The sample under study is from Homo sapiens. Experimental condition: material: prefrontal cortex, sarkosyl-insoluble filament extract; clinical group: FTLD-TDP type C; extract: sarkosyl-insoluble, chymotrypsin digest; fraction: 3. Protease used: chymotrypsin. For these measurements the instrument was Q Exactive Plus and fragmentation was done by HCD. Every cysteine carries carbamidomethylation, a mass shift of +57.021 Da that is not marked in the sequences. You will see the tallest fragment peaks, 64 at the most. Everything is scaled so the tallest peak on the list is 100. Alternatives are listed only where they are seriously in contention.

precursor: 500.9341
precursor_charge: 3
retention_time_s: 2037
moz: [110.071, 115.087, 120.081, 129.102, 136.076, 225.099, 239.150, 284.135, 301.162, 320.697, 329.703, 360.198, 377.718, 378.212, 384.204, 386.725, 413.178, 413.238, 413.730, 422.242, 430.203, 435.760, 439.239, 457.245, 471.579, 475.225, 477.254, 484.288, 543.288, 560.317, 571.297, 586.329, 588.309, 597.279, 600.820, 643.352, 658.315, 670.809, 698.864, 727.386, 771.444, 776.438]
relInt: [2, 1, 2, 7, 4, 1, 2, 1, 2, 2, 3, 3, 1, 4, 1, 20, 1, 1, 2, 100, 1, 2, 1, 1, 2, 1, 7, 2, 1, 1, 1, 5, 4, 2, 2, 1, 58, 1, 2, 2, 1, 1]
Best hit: SGREIDVRIDRNA
How sure: about even
Other contenders: SGREIDVRLDRNA, about even
The I/L forms fit the peaks equally well.
Annotation, taking the likeliest candidate: 284.135 b3-NH3; 301.162 b3; 360.198 y3; 413.178 b4-NH3; 413.238 y7-H2O++; 413.730 y7-NH3++; 422.242 y7++; 430.203 b4; 457.245 b8++; 475.225 y4; 484.288 internal IDVR; 543.288 b5; 571.297 b10++; 588.309 y5; 600.820 y10++; 658.315 b6; 698.864 y12-NH3++; 727.386 y6-NH3